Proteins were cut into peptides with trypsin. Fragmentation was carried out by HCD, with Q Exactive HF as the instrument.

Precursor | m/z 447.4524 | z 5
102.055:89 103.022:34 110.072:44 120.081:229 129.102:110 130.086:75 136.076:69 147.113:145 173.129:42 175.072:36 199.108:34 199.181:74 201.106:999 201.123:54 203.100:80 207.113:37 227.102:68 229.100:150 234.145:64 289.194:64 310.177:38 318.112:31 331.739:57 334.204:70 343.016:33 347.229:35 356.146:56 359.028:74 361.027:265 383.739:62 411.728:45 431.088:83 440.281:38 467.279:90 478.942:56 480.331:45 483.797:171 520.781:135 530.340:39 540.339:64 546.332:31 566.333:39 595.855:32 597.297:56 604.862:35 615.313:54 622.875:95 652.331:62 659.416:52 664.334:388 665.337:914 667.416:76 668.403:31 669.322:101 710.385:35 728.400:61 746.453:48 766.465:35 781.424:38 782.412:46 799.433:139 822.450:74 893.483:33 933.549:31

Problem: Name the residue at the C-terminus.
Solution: Lysine [K].

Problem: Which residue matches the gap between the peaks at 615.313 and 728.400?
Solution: Observed difference: 113.087. Matching residue: leucine or isoleucine (L/I). Residue mass: 113.084.

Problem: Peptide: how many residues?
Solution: Number of residues: 19.

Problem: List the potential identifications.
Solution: EDRTLIAPEELSLVHNLRK
Est. probability: 0.99

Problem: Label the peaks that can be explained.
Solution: a1 (102.055); immonium H (110.072); y1-H2O (129.102); y1-NH3 (130.086); y1 (147.113); y5 2+ (334.204); PEE internal (356.146); y6 2+ (383.739); y7 2+ (440.281); y12 3+ (478.942); y8 2+ (483.797); y4 (530.340); y9 2+ (540.339); y10-H2O 2+ (595.855); b5-H2O (597.297); y10 2+ (604.862); b5 (615.313); b6-H2O (710.385); b6 (728.400); y6 (766.465); b7-H2O (781.424); b7-NH3 (782.412); b7 (799.433)